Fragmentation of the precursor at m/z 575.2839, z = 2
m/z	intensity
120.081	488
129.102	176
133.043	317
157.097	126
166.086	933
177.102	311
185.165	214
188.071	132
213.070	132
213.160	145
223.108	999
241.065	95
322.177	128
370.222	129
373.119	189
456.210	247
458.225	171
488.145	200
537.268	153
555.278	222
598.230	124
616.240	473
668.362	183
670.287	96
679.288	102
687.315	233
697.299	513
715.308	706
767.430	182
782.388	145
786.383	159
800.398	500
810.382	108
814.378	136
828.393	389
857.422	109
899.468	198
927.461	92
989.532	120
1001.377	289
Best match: C(cam)PDDKVIVGF, 99%
Modified residues: carbamidomethylation on C1 | Formula: C51H80N12O16S | Calculated monoisotopic mass: 1148.5536 Da | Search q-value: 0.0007 | Protein match: Vitelline membrane outer layer protein 1 (CELE_Y57G11A.2, G5EBG1) | Position in protein: 101-110
Matched peaks: 166.086 y1, 223.108 y2, 322.177 y3, 989.532 y9, 373.119 b3, 488.145 b4, 616.240 b5, 715.308 b6, 828.393 b7, 927.461 b8, 598.230 b5-H2O, 697.299 b6-H2O, 810.382 b7-H2O, 133.043 a1, 687.315 a6, 800.398 a7, 899.468 a8, 129.102 internal-VG-CO, 157.097 internal-VG, 185.165 internal-VI-CO, 213.160 internal-VI, 456.210 internal-PDDK, 458.225 internal-DDKV, 555.278 internal-PDDKV, 668.362 internal-PDDKVI, 120.081 imm. F

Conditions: Sample species: Caenorhabditis elegans. Sample details: strain: syp-4::ha(ie29); gfp::cosa-1(meIs8); genotype: HA-tagged SYP-4, GFP-tagged COSA-1; material: meiotic nuclei from germline; time: young adult (48 hours after L1); medium: peptone-enriched nematode growth medium with E. coli OP50; treatment: bait: anti-HA antibody (SYP-4::HA); extract: anti-HA immunoprecipitation, in-gel digestion. Protease: chymotrypsin.